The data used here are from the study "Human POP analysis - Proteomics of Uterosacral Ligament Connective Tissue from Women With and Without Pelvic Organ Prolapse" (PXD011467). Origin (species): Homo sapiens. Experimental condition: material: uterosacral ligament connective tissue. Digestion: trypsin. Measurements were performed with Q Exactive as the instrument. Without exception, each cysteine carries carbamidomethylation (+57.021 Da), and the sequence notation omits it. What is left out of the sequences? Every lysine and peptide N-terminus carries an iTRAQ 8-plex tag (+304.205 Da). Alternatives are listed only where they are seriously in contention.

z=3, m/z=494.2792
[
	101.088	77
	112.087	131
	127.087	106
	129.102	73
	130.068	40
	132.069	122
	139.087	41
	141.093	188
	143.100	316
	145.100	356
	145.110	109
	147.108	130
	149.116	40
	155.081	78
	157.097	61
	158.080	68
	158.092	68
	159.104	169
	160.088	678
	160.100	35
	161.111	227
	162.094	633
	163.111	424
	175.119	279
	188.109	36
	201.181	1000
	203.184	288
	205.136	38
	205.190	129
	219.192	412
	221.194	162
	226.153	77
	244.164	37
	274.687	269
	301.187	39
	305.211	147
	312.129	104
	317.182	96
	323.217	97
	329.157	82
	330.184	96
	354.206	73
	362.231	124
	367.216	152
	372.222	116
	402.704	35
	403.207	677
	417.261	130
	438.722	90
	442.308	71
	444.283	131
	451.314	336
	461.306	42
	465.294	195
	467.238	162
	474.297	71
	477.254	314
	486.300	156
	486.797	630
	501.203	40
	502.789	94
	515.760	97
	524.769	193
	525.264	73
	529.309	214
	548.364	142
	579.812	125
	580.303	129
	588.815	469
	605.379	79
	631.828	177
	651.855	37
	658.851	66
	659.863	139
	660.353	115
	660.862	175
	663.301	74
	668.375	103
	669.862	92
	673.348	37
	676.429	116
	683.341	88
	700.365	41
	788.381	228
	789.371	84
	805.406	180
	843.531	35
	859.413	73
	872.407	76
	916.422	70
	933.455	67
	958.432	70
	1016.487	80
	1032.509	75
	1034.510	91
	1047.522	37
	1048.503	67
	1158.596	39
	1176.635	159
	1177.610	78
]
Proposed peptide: GDRGDAGPK
Assignment confidence: confident, 99%
Modifications: only the fixed ones; Monoisotopic mass: 1479.8255 Da; Precursor error: -6.6 ppm; Cleavages seen: 7 of 8; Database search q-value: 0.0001; Organism: Homo sapiens; Observed mass: 1479.816 Da; Residues whose order the peaks leave open: G4-D5
Ions assigned: 112.087 -> Imm-R-17 | 274.687 -> y2^2 | 305.211 -> intact tag | 317.182 -> b3^2 | 329.157 -> internal DRG | 362.231 -> b1 | 403.207 -> b5^2 | 438.722 -> b6^2 | 451.314 -> y1 | 467.238 -> b7^2 | 477.254 -> b2 | 502.789 -> y7^2 | 515.760 -> b8^2 | 548.364 -> y2 | 605.379 -> y3 | 673.348 -> b4-17 | 676.429 -> y4 | 788.381 -> b5-17 | 805.406 -> b5 | 859.413 -> b6-17 | 916.422 -> b7-17 | 933.455 -> b7